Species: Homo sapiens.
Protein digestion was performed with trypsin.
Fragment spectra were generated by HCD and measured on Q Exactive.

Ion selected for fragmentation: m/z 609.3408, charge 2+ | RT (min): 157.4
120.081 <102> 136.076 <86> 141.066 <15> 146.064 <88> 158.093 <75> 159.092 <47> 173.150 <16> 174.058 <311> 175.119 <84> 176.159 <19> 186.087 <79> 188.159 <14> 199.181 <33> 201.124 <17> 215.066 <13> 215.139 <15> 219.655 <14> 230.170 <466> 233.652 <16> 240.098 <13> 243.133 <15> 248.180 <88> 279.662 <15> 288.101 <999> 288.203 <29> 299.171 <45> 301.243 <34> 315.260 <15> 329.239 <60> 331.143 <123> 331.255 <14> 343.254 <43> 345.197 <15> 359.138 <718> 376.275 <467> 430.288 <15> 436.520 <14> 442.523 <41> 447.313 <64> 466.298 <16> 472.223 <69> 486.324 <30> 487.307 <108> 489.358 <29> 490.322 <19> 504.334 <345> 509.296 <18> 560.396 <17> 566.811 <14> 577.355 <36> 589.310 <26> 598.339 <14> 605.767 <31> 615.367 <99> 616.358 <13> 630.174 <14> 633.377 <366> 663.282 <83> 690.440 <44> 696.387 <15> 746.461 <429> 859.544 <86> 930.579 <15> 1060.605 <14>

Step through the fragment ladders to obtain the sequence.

Neutral mass 1216.667 Da (precursor m/z 609.3408, 2+).

y series, reading in from the C-terminus, initial value water plus a proton (19.018):
y1 376.275: +357.257 = K(+229.16)
y2 504.334: +128.059 = Q
y3 633.377: +129.043 = E
y4 746.461: +113.084 = L/I
y5 859.544: +113.083 = L/I
y6 930.579: +71.035 = A
How far from the last y ion to MH+? 287.10 = unidentified residues

b-ion series, N-terminus onward, starting at 1.007 (a proton):
b1 174.058: +173.051 = M with the terminal +42.01
b2 288.101: +114.043 = N
b3 359.138: +71.037 = A
b4 472.223: +113.085 = L/I

The matched sequence, [Acetyl]-MNALLEQK[TMT6plex], has a theoretical mass of 1216.669 Da. Note that the steps do not separate L from I.

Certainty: secure
Peak annotations:
376.275  y1+
504.334  y2+
633.377  y3+
746.461  y4+
859.544  y5+
930.579  y6+
174.058  b1+
288.101  b2+
359.138  b3+
472.223  b4+
486.324  y2-H2O+
487.307  y2-NH3+
615.367  y3-H2O+
146.064  a1+
331.143  a3+
158.093  internal-NA-CO
186.087  internal-NA
215.139  internal-LE-CO
243.133  internal-LE
299.171  internal-NAL
230.170  whole tag